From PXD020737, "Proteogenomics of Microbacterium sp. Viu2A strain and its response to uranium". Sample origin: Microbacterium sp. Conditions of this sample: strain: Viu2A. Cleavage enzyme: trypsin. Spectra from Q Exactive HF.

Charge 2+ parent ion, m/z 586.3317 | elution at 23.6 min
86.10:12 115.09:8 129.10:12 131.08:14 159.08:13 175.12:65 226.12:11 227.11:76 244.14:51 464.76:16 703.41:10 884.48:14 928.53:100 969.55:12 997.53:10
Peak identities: immonium L/I at 86.10 | y1 at 175.12 | b2-17 at 227.11 | b2 at 244.14 | y8(2+) at 464.76 | y6 at 703.41 | b8 at 884.48 | y8 at 928.53 | a9 at 969.55 | b9 at 997.53
Putative peptide: SRPQISNTIR (probable)
PTMs: none
Chemical formula: C48H86N18O16
Calculated monoisotopic mass: 1170.6469 Da
Backbone bonds with an ion: 4 of 9
Residues the ladder does not order: S1-R2, P3-Q4, I5-T8